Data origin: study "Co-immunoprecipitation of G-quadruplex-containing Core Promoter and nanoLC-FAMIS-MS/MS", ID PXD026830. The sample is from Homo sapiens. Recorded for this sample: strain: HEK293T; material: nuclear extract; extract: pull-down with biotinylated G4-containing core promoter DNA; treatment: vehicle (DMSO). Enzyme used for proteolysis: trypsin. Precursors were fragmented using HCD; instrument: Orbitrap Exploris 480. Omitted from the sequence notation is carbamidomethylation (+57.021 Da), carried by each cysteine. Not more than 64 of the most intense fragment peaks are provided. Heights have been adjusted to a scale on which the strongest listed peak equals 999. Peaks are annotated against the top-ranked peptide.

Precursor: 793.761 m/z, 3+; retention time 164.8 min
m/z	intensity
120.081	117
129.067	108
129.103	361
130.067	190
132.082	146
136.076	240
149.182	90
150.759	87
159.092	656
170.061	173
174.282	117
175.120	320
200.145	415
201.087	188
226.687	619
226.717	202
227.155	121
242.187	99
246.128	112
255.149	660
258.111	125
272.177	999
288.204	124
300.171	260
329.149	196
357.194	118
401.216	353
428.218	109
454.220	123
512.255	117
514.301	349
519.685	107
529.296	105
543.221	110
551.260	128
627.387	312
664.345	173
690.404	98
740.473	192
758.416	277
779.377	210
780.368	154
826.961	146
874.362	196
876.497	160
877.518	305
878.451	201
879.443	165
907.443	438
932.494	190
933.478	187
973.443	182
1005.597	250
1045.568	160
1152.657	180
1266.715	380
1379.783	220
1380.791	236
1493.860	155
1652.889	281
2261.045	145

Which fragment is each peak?
175.120 y1 | 401.216 y3 | 514.301 y4 | 627.387 y5 | 740.473 y6 | 877.518 y7 | 1005.597 y8 | 1152.657 y9 | 1266.715 y10 | 1379.783 y11 | 690.404 y11^2 | 1652.889 y13 | 826.961 y13^2 | 876.497 y14^2 | 300.171 b2 | 357.194 b3 | 933.478 b16^2 | 272.177 a2 | 129.067 internal GA | 201.087 internal AE | 258.111 internal GAE | 329.149 internal GAEA | 120.081 immonium F | 159.092 immonium W | 1380.791 y11+i

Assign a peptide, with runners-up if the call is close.
WLGAEAVCIINFQHLILPER, probability 99%

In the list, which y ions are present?
y1, y3, y4, y5, y6, y7, y8, y9, y10, y11, y13 and y14.

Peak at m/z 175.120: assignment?
m/z 175.120 is identified as y1, representing the last residue (R), charge 1+.

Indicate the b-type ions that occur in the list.
b2, b3 and b16.

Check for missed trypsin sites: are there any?
Missed sites: 0.